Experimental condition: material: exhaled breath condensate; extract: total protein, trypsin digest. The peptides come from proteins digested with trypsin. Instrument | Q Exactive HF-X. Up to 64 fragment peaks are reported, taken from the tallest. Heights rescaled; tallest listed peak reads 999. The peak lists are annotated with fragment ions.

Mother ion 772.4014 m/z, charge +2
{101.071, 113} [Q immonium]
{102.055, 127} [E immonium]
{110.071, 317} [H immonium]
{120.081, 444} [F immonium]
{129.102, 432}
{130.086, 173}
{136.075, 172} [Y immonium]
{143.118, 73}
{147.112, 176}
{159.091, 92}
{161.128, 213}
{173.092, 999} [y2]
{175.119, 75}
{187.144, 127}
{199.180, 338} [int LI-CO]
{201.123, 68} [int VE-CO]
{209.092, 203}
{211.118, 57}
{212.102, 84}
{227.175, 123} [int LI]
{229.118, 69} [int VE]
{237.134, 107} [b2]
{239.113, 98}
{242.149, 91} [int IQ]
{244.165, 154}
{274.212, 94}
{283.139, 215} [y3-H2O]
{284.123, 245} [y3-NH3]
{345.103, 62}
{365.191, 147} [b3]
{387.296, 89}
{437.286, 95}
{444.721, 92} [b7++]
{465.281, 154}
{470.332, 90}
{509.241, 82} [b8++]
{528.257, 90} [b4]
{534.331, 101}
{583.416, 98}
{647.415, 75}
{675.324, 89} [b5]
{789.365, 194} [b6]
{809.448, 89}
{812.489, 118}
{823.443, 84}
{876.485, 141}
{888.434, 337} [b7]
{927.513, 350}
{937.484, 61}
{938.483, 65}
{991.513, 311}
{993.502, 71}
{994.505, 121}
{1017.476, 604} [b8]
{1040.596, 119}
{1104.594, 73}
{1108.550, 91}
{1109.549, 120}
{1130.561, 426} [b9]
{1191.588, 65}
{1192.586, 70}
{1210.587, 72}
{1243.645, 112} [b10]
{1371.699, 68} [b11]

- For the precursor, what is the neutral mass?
  From (m/z − 1.00728) × 2 we get 1542.788 Da.

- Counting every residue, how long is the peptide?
  The peptide has 13 residues.

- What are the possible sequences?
  1. VHQYFNVELIQPG (very strong, 99%)